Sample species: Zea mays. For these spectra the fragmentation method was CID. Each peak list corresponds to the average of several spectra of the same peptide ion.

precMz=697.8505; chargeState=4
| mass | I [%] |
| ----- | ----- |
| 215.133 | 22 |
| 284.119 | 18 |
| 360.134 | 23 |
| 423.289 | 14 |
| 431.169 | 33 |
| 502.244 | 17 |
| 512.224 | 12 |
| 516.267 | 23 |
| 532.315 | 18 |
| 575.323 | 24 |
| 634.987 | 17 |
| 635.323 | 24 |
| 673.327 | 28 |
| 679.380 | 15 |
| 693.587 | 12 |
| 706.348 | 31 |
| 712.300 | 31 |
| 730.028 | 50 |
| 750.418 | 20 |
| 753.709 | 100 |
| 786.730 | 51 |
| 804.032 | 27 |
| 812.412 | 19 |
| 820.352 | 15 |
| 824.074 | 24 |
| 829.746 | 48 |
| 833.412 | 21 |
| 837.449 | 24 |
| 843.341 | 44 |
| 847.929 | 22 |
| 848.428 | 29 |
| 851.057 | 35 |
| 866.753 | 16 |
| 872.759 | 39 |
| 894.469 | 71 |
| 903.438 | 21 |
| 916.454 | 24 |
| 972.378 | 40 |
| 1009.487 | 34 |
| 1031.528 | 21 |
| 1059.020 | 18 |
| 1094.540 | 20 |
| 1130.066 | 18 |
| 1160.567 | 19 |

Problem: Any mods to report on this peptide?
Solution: No, none.

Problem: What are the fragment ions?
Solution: y4 = 532.315, y5 = 679.380, y6 = 750.418, y7 = 837.449, y8 = 894.469, y9 = 1031.528, y9++ = 516.267, y10 = 1160.567, y14++ = 812.412, y15++ = 847.929, y16++ = 916.454, y17+++ = 634.987, y18++ = 1009.487, y18+++ = 673.327, y19++ = 1059.020, y19+++ = 706.348, y20++ = 1094.540, y20+++ = 730.028, y21++ = 1130.066, y21+++ = 753.709, y22+++ = 786.730, y23+++ = 829.746, y24+++ = 872.759, b4 = 431.169, b3-H2O = 284.119, b5-H2O = 512.224, p-NH3++++ = 693.587, internal TEE = 360.134, y17+++ M+1 = 635.323, y15++ M+1 = 848.428

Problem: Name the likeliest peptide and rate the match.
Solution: ATEEVAAVDAHAHNLVEHGSAFPFLR (0.99)

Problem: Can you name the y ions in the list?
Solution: y4, y5, y6, y7, y8, y9, y10, y14, y15, y16, y17, y18, y19, y20, y21, y22, y23 and y24.